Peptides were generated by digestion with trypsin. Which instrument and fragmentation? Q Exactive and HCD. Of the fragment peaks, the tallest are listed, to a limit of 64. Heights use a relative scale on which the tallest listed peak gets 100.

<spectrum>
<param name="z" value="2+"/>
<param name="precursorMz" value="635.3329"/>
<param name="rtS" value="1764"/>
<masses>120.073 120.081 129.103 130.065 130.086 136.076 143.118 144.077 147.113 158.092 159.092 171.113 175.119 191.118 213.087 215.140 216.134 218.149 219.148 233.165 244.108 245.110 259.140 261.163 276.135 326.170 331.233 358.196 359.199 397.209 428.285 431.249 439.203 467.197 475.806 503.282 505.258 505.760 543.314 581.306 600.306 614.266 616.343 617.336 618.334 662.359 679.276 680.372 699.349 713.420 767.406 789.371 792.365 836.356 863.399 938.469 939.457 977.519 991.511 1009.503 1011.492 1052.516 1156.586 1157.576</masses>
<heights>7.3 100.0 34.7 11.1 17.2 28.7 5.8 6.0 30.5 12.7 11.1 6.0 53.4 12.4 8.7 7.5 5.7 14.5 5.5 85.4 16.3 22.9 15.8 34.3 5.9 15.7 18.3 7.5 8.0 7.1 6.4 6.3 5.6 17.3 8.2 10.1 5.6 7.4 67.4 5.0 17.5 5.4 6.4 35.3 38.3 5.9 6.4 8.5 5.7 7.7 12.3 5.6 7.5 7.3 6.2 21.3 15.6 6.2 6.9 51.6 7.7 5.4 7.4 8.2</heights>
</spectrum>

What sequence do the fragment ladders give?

With m/z 635.3329 and charge 2+, the precursor has a neutral mass of 1268.651 Da.

y series, read from the C-terminus, beginning at water plus a proton (19.018):
y1 147.113: +128.095 = K
y2 218.149: +71.036 = A
y3 331.233: +113.084 = L/I
y5 543.314: +212.081 = a mass that would fit D + P
y6 680.372: +137.058 = H
y7 767.406: +87.034 = S
y9 938.469: +171.063 = a mass that would fit G + N
y10 1009.503: +71.034 = A
y11 1156.586: +147.083 = F
The last y ion falls 113.07 short of MH+, which corresponds to L/I

Reading the b ions from the N-terminus, with a proton (1.007) as the start:
b2 261.163: +260.156 = a mass that would fit F + L/I
b 1052.516: +791.353 = a gap, not read here
From the final b ion to the full peptide (MH+, water subtracted): 199.13 = a mass that would fit A + K

Partial sequence: LFA<gap 171.063>SH<gap 212.081>LAK. Each L may be isoleucine.

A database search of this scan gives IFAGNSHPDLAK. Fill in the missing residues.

GN accounts for the 171.063 gap (calc. 171.064).
PD accounts for the 212.081 gap (calc. 212.080).
Whole peptide: calculated 1268.651 Da, measured 1268.651.

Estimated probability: 99%
Peak identities: 120.081 immonium F, 129.103 y1-H2O, 130.086 y1-NH3, 147.113 y1, 213.087 internal PD, 218.149 y2, 233.165 a2, 261.163 b2, 276.135 internal FAG, 326.170 internal PDL, 331.233 y3, 397.209 internal PDLA, 505.258 y10 2+, 543.314 y5, 662.359 y6-H2O, 680.372 y6, 767.406 y7, 938.469 y9, 1009.503 y10, 1052.516 b10, 1156.586 y11